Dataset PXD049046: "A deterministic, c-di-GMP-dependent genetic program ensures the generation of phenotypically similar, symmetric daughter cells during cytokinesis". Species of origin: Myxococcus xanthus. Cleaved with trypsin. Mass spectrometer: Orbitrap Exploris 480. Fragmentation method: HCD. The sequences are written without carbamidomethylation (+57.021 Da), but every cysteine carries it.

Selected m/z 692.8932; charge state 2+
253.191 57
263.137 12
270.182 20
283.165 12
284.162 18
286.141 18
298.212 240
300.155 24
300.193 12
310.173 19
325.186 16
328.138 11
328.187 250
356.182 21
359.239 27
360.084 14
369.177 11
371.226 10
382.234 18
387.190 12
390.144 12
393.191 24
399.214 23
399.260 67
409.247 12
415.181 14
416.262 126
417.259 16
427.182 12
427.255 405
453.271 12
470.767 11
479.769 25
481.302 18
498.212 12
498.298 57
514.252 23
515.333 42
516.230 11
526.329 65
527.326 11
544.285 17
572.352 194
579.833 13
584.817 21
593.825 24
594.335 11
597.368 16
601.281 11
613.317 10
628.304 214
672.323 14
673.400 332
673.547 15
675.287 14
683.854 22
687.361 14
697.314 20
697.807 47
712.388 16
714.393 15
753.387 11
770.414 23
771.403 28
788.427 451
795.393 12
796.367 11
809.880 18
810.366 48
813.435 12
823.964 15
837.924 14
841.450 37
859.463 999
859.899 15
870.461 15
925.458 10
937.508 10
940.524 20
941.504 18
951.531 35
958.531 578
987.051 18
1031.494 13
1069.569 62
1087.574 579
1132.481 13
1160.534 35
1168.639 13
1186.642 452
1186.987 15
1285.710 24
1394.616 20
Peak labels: 859.463 -> y9, 1087.574 -> y11, 958.531 -> y10, 1186.642 -> y12, 788.427 -> y8, 427.255 -> b4, 673.400 -> y7, 328.187 -> internal-VVE, 298.212 -> b3, 572.352 -> y6, 416.262 -> y4, 399.260 -> a4, 1069.569 -> y11-H2O, 498.298 -> y5-NH3, 515.333 -> y5, 841.450 -> y9-H2O, 771.403 -> y8-NH3, 359.239 -> y3, 479.769 -> y10++, 593.825 -> y12++, 300.155 -> internal-EVA, 1285.710 -> y13, 770.414 -> y8-H2O, 584.817 -> y12-H2O++, 940.524 -> y10-H2O, 270.182 -> internal-VGI, 310.173 -> internal-VVE-H2O, 286.141 -> internal-VAD, 941.504 -> y10-NH3, 544.285 -> y11++, 712.388 -> b7, 870.461 -> b9, 415.181 -> internal-EVAD, 1168.639 -> y12-H2O, 409.247 -> b4-H2O, 387.190 -> internal-VADT, 813.435 -> b8, 470.767 -> y10-H2O++
Leading candidate: VVVEVADTGVGIAR (high, 99%)
Modifications: none
Monoisotopic mass: 1383.7722 Da
Mass error: -0.2 ppm
Cleavages seen: 11 of 13
Measured neutral mass: 1383.772 Da